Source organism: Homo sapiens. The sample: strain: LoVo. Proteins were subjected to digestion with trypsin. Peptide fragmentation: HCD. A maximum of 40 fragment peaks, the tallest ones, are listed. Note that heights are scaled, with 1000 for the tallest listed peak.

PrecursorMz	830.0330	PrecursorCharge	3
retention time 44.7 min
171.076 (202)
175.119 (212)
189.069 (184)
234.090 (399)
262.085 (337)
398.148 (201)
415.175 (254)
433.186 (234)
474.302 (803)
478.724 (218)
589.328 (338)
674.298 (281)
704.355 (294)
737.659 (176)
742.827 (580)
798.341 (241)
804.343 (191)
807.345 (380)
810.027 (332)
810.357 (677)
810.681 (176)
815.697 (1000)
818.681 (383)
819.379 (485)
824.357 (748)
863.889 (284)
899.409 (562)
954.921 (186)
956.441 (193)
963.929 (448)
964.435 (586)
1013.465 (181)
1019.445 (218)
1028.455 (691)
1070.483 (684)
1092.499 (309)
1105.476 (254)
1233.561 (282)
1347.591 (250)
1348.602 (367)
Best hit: [Carbamyl]-C[Carbamidomethyl]TKEEAIEHNYGGHDDDLSVR, fairly confident, 90%; or C[Carbamidomethyl]TK[Carbamyl]EEAIEHNYGGHDDDLSVR, doubtful, 10%
Too few site-determining ions to place the modification firmly.
Elemental formula: C101H154N32O40S
Calculated monoisotopic mass: 2487.0721 Da
Error: +2.0 ppm
Bond coverage: 16 of 20
Taxon: Homo sapiens
Order not fixed by the main ion series: C1-T2, N10-Y11, L18-V20
Ions assigned (top candidate):
175.119 → y1
474.302 → y4
589.328 → y5
704.355 → y6
819.379 → y7
956.441 → y8
478.724 → y8 2+
1013.465 → y9
1070.483 → y10
1347.591 → y12
674.298 → y12 2+
742.827 → y13 2+
807.345 → y14 2+
863.889 → y15 2+
899.409 → y16 2+
963.929 → y17 2+
1028.455 → y18 2+
1092.499 → y19 2+
433.186 → b3
798.341 → y14-H2O 2+
954.921 → y17-H2O 2+
1019.445 → y18-H2O 2+
415.175 → b3-H2O
824.357 → precursor-NH3 3+
964.435 → y17 2+ iso1
1348.602 → y12 iso1